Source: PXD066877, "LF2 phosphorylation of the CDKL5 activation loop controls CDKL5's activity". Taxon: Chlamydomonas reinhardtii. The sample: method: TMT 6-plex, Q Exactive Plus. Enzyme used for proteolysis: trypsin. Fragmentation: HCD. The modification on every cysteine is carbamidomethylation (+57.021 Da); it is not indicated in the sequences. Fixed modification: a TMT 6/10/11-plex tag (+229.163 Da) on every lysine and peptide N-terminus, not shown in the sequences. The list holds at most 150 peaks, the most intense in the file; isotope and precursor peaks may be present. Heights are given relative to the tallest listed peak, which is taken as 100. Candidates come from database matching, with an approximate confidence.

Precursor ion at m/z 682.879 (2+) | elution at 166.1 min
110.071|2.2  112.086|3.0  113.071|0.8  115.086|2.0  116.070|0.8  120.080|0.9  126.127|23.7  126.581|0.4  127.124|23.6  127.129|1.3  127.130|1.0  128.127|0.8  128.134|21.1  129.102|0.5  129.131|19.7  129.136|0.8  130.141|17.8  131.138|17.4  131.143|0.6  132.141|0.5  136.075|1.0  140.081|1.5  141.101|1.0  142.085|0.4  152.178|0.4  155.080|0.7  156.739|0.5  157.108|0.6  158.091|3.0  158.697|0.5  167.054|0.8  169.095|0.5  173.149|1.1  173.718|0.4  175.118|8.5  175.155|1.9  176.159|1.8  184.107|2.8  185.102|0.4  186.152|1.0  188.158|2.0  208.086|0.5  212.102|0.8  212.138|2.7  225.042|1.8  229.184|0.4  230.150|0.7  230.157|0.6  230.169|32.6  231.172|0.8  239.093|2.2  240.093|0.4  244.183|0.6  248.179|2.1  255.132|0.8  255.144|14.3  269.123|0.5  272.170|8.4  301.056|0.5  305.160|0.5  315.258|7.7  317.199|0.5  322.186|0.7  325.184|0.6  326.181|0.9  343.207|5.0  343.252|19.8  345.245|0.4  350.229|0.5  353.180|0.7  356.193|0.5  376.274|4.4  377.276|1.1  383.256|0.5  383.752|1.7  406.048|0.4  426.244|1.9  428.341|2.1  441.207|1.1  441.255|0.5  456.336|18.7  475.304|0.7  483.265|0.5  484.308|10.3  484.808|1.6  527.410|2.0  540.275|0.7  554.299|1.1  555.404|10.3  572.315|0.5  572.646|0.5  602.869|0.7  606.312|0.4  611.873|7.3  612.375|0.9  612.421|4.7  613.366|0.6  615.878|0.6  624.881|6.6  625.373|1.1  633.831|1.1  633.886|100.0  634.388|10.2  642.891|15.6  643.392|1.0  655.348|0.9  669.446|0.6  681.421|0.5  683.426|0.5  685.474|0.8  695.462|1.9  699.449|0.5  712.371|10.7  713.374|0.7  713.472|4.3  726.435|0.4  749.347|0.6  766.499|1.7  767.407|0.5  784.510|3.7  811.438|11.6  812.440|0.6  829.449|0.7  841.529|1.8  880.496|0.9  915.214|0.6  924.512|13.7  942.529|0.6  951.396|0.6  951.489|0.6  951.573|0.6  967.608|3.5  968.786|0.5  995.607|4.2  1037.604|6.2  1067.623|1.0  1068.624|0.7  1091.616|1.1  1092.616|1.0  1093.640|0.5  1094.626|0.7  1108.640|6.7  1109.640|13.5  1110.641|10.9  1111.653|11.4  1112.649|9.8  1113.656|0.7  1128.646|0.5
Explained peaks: 175.118 is y1 | 272.170 is y2 | 343.207 is y3 | 343.252 is b1 | 456.336 is b2 | 555.404 is b3 | 612.421 is b4 | 713.472 is b5 | 784.510 is b6 | 841.529 is b7 | 157.108 is y1-H2O | 158.091 is y1-NH3 | 255.144 is y2-NH3 | 326.181 is y3-NH3 | 426.244 is y4-H3PO4 | 483.265 is y5-H3PO4 | 554.299 is y6-H3PO4 | 655.348 is y7-H3PO4 | 712.371 is y8-H3PO4 | 811.438 is y9-H3PO4 | 695.462 is b5-H2O | 766.499 is b6-H2O | 995.607 is b9-H3PO4 | 315.258 is a1 | 428.341 is a2 | 527.410 is a3 | 685.474 is a5 | 633.886 is p-H3PO4²⁺ | 141.101 is internal AP-CO | 169.095 is internal AP | 112.086 is immonium R-NH3 | 230.169 is tag ion | 126.127 is reporter ion | 127.124 is reporter ion | 127.129 is reporter ion | 127.130 is reporter ion | 128.127 is reporter ion | 128.134 is reporter ion | 129.131 is reporter ion | 129.136 is reporter ion | 130.141 is reporter ion | 131.138 is reporter ion | 131.143 is reporter ion | 132.141 is reporter ion 13C | 231.172 is tag ion 13C | 634.388 is p-H3PO4²⁺ 13C | 713.374 is y8-H3PO4 13C | 812.440 is y9-H3PO4 13C
Assignment: LLVGTAGT[Phospho]APR
Confidence in the match: 0.99
Also possible: none close
Elemental formula: C54[13C]4H103N15[15N]O19P
Intensity explained: 69%
Backbone bonds with an ion: 10 of 10
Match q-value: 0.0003